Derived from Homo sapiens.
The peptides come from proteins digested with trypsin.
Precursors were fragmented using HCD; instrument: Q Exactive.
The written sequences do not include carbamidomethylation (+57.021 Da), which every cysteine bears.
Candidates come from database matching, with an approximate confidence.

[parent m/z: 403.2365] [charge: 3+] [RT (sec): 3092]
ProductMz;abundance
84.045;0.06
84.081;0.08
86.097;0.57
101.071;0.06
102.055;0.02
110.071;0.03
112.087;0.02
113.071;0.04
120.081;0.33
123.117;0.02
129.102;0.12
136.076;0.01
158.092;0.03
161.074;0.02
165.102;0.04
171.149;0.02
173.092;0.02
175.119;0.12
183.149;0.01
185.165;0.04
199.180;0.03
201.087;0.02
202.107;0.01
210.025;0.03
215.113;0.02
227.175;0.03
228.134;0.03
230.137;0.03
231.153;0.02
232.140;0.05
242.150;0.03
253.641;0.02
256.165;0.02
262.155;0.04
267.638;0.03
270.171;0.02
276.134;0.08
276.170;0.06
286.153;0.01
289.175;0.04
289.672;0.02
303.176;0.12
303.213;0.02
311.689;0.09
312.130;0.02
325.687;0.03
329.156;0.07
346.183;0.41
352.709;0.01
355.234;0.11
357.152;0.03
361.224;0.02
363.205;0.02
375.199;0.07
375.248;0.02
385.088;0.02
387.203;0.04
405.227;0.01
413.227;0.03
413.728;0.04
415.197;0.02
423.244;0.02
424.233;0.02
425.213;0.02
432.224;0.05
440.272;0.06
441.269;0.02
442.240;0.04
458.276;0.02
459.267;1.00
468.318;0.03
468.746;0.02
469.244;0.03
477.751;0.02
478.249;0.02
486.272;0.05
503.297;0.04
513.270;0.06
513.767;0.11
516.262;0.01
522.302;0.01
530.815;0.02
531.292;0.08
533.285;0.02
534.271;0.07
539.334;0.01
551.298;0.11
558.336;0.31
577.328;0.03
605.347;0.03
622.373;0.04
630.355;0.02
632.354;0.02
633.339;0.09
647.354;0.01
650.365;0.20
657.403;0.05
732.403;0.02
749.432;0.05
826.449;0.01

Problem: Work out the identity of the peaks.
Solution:
84.05	imm(Q-NH3)
84.08	imm(K-NH3)
86.10	imm(L/I)
101.07	imm(Q)
112.09	imm(R-NH3)
120.08	imm(F)
158.09	y1-NH3
175.12	y1
215.11	y2-NH3
228.13	QV internal
230.14	y4^2
232.14	y2
267.64	b4-NH3^2
276.13	FQ internal
276.17	b2
325.69	b5^2
329.16	y3-NH3
346.18	y3
375.20	FQV internal
405.23	b3-H2O
442.24	y4-NH3
459.27	y4
503.30	KFQV internal
522.30	y9-NH3^2
530.82	y9^2
533.29	b4-H2O
534.27	b4-NH3
551.30	b4
558.34	y5
622.37	a5
632.35	b5-H2O
633.34	b5-NH3
650.37	b5
657.40	y6
732.40	b6-NH3
749.43	b6

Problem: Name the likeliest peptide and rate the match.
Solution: FKFQVVINGR
Est. probability: 99%

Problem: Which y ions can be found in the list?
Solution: y1, y2, y3, y4, y5, y6 and y9.

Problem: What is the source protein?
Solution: Double-stranded RNA-specific adenosine deaminase (ADAR, P55265), residues 535 to 544.

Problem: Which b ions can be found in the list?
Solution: b2, b4, b5 and b6.

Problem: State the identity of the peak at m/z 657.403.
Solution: The signal at m/z 657.403 is annotated y6: the last 6 residues (VVINGR), charge 1+.